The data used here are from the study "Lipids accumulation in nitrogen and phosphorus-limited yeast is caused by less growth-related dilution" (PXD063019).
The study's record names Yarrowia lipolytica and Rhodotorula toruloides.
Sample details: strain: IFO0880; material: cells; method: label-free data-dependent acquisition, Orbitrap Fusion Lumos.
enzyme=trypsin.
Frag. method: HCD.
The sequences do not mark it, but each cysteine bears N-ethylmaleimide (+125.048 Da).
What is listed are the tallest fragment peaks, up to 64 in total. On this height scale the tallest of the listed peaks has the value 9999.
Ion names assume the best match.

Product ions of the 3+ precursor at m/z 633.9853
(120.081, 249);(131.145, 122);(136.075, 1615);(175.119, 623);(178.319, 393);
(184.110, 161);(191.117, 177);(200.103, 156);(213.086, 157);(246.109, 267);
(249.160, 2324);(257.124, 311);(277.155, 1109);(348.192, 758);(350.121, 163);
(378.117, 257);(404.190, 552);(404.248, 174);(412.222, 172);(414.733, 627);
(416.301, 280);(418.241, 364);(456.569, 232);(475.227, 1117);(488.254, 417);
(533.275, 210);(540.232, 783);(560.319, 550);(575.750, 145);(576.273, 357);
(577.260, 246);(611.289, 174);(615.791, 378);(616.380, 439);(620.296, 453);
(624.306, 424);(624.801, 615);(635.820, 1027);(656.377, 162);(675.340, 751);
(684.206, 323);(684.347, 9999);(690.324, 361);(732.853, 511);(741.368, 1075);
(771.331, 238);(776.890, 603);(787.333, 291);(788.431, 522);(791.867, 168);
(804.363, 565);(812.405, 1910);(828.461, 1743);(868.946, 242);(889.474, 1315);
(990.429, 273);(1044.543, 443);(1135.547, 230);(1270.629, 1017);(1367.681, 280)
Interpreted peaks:
416.301	y3
616.380	y5
828.461	y7
414.733	y7²⁺
1044.543	y9
1270.629	y11
635.820	y11²⁺
1367.681	y12
684.347	y12²⁺
741.368	y13²⁺
776.890	y14²⁺
812.405	y15²⁺
868.946	y16²⁺
277.155	b2
348.192	b3
533.275	b5
675.340	y12-H2O²⁺
732.853	y13-NH3²⁺
249.160	a2
213.086	DP internal
257.124	AAN internal
540.232	PPETD internal
136.075	imm(Y)
Suggested sequence: YLAANPPETDPDAELRK
Chance of being right: 0.99
Could also be: none in contention
Mods: none
Intensity explained: 68%
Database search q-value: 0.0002
Neutral mass: 1898.934 Da
Order not fixed by the main ion series: P7-E8, T9-D10, P11-D12, A13-E14, L15-K17